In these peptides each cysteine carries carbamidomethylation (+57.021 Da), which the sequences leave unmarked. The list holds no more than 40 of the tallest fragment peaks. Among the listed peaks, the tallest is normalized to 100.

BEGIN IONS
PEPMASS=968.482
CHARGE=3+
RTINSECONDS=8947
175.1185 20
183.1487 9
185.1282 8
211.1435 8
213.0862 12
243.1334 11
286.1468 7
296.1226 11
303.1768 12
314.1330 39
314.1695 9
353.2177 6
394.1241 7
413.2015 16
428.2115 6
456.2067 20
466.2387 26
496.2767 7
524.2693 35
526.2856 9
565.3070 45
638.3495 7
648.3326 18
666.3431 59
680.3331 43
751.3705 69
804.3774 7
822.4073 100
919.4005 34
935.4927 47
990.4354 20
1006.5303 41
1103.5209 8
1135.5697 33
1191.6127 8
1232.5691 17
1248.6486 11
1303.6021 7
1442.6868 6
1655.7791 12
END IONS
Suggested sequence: AAPDTPIPLSDIYDDALEALAADVYQR
Confidence: high, 99%
Also possible: none
Modifications: none | Monoisotopic mass: 2902.4236 Da | Backbone bonds with an ion: 14 of 26 | Protein match: Nodulation protein NodH (SPO0034, Q5LWI6) | Position in protein: 438-464 | Taxon: Ruegeria pomeroyi | Precursor neutral mass: 2902.424 Da | Stretches of unproven order: A1-T5, P6-I7, P8-I12, Y13-A16
Fragment ions: y1 = 175.1185, PI-28 internal = 183.1487, AL internal = 185.1282, PI internal = 211.1435, PD internal = 213.0862, LE internal = 243.1334, y2-17 = 286.1468, PDT-18 internal = 296.1226, y2 = 303.1768, PDT internal = 314.1330, ALE internal = 314.1695, YDD internal = 394.1241, PLSD internal = 413.2015, a5 = 428.2115, b5 = 456.2067, y3 = 466.2387, PDTPI internal = 524.2693, PLSDI internal = 526.2856, y4 = 565.3070, a7 = 638.3495, b7-18 = 648.3326, b7 = 666.3431, y5 = 680.3331, y6 = 751.3705, y7 = 822.4073, y8 = 935.4927, y9 = 1006.5303, y10 = 1135.5697, b12 = 1191.6127, y11 = 1248.6486, b16 = 1655.7791

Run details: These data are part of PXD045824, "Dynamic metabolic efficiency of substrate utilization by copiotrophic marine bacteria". Organisms in this study: Alteromonas macleodii and Ruegeria pomeroyi DSS-3. Recorded for this sample: strain: DSS-3; material: cells; medium: glucose + acetate. Proteins were digested with trypsin. The experiment used Orbitrap Fusion as its mass spectrometer.